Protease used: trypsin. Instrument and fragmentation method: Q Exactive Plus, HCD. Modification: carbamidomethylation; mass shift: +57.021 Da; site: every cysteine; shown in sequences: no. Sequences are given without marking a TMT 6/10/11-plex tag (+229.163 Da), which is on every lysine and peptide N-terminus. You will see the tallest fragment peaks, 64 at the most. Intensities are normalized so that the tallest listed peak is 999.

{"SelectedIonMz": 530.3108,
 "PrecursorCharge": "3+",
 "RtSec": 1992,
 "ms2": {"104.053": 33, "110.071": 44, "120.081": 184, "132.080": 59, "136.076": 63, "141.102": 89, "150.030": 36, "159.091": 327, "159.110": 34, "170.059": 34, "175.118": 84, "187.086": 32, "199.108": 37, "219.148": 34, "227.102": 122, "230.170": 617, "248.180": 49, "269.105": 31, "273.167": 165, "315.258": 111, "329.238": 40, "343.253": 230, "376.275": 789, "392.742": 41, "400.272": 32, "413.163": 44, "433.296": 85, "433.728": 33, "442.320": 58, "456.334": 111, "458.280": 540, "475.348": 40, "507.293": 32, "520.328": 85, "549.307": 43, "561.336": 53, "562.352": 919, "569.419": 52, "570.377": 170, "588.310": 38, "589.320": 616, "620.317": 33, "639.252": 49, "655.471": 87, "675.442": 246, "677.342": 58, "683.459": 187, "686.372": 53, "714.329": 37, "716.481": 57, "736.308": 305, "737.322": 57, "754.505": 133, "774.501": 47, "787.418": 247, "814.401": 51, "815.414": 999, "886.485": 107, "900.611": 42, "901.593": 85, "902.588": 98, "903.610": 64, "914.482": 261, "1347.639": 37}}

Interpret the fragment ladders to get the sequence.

Precursor at m/z 530.3108 and 3+, hence neutral mass 1587.911 Da.

Reading from the C-terminal end, the y series starts at water plus a proton (19.018):
y1 376.275: +357.257 = K(+229.16)
y2 562.352: +186.077 = W
y3 675.442: +113.090 = L/I
y4 774.501: +99.059 = V
End of the y ladder to MH+: 814.42 = residues left unassigned

b ladder as read from the N-terminus, with a proton (1.007) as the base:
b1 343.253: +342.246 = L/I with the terminal +229.16
b2 458.280: +115.027 = D
b3 589.320: +131.040 = M
b4 686.372: +97.052 = P
b5 815.414: +129.042 = E
b6 914.482: +99.068 = V
Interval from the last b ion to the full peptide (MH+ less H2O): 656.43 = residues left unassigned

It matches LDMPEVLWK, which is 1587.910 Da by calculation. The ladders do not distinguish L from I.

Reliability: firm, 99%
What each peak is:
mz,ion
104.05,immonium M
159.09,immonium W
199.11,int(PE-CO)
227.10,int(PE)
230.17,cleaved tag
273.17,y2-NH3 2+
315.26,a1
343.25,b1
376.28,y1
458.28,b2
562.35,y2
589.32,b3
675.44,y3
686.37,b4
774.50,y4
787.42,a5
815.41,b5
886.49,a6
914.48,b6